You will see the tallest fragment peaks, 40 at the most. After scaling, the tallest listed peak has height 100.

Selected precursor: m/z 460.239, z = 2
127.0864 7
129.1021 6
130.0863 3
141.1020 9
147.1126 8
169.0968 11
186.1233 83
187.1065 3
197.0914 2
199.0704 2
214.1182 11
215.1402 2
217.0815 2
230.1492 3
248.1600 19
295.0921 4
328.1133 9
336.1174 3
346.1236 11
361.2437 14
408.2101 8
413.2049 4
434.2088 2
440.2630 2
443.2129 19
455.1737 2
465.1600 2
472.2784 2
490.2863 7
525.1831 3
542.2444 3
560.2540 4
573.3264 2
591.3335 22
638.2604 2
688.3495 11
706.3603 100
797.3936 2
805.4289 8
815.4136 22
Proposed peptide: NVDTELTK
Estimated confidence: 99%
Modifications: none
Elemental formula: C38H66N10O16
Monoisotopic mass: 918.4658 Da
Cleavages seen: 7 of 7
Observed mass: 918.463 Da
Residues the ladder does not order: none
Marked peaks: 129.1021 is y1-H2O, 130.0863 is y1-NH3, 147.1126 is y1, 186.1233 is a2, 197.0914 is b2-NH3, 199.0704 is internal-DT-H2O, 214.1182 is b2, 215.1402 is internal-LT, 217.0815 is internal-DT, 230.1492 is y2-H2O, 248.1600 is y2, 328.1133 is internal-DTE-H2O, 346.1236 is internal-DTE, 361.2437 is y3, 472.2784 is y4-H2O, 490.2863 is y4, 573.3264 is y5-H2O, 591.3335 is y5, 688.3495 is y6-H2O, 706.3603 is y6, 805.4289 is y7

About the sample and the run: Digestion enzyme: trypsin. Run on LTQ Orbitrap Elite, fragmented with HCD.